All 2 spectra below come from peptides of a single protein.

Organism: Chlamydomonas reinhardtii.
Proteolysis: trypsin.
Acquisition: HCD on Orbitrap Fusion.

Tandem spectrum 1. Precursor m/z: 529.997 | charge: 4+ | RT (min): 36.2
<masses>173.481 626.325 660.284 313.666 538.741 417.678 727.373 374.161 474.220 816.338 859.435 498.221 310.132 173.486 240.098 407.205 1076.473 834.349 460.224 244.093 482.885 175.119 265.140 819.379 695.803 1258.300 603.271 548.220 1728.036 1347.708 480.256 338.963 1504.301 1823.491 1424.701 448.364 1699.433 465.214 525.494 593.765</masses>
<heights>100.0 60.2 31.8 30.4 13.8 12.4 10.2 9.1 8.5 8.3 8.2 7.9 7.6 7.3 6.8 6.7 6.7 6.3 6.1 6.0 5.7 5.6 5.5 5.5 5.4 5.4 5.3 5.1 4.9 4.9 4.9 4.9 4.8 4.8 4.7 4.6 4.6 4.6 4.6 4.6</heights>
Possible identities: {"ASHDHAAGSIEQDATPPQER": "confident, 99%"}
Peaks accounted for: 175.119 (y1), 244.093 (internal QD), 265.140 (y4 2+), 310.132 (b6 2+), 313.666 (y5 2+), 374.161 (b8 2+), 417.678 (b9 2+), 465.214 (b10-H2O 2+), 474.220 (b10 2+), 525.494 (precursor-H2O 4+), 538.741 (b11 2+), 548.220 (b5), 593.765 (b12-H2O 2+), 626.325 (y5), 660.284 (b13 2+), 695.803 (b14 2+), 727.373 (y6), 816.338 (b9-H2O), 834.349 (b9), 1076.473 (b11)

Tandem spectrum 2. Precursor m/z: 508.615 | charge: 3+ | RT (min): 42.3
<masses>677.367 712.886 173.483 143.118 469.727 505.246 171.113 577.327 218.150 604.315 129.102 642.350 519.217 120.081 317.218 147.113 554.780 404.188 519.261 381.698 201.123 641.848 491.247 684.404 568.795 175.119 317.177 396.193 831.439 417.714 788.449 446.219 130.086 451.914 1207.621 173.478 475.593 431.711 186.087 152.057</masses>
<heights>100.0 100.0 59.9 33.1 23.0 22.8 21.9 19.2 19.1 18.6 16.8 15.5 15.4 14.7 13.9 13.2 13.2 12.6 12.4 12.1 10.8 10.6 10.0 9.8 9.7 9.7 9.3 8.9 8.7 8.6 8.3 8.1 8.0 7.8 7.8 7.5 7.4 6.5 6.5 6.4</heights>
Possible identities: {"VAAEARPEHFVVAK": "confident, 99%"}
Peaks accounted for: 120.081 (imm(F)), 129.102 (y1-H2O), 130.086 (y1-NH3), 143.118 (a2), 147.113 (y1), 171.113 (b2), 201.123 (y2-NH3), 218.150 (y2), 317.218 (y3), 451.914 (y12 3+), 475.593 (y13 3+), 554.780 (b10 2+), 577.327 (y10 2+), 604.315 (b11 2+), 641.848 (y11 2+), 642.350 (y11 2+ iso1), 677.367 (y12 2+), 712.886 (y13 2+), 1207.621 (b11)

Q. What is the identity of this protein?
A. Sucrose phosphatase-like domain-containing protein (CHLRE_09g396500v5, A0A2K3DD66).

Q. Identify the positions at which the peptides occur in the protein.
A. ASHDHAAGSIEQDATPPQER (115-134), VAAEARPEHFVVAK (253-266).

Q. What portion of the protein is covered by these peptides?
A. 12% of the protein: 34 of 289 residues.